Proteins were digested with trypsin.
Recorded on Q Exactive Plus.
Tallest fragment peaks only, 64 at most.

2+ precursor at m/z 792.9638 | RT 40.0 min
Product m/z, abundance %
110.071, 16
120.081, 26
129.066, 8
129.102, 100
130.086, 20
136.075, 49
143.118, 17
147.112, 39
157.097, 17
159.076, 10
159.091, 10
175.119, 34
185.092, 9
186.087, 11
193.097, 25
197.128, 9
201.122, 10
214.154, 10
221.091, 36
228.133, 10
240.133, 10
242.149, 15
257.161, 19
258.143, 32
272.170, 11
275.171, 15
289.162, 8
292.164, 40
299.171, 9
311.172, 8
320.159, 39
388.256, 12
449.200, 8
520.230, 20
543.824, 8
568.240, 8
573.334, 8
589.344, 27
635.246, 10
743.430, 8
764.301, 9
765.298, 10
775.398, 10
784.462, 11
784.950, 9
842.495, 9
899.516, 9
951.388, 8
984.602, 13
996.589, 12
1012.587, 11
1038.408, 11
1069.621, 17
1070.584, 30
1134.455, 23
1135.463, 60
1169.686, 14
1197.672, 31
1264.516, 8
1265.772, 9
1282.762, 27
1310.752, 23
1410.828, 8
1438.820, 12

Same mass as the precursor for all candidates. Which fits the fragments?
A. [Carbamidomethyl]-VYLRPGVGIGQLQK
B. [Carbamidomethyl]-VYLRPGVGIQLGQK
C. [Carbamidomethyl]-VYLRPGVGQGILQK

Answer: A ([Carbamidomethyl]-VYLRPGVGIGQLQK).

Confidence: 0.90
Assigned peaks: a1 (129.102), y1-NH3 (130.086), imm Y (136.075), y1 (147.112), b1 (157.097), internal GQ (186.087), internal QL-CO (214.154), internal GIG (228.133), internal QL (242.149), y2-H2O (257.161), y2-NH3 (258.143), y2 (275.171), a2 (292.164), internal IGQ (299.171), internal PGVG (311.172), b2 (320.159), y3 (388.256), y5 (573.334), b4 (589.344), b6 (743.430), prec-NH3++ (784.462), b7 (842.495), b8 (899.516), a9 (984.602), y10 (996.589), b9 (1012.587), b10 (1069.621), b11 (1197.672), y12 (1265.772), a12 (1282.762), b12 (1310.752), a13 (1410.828), b13 (1438.820)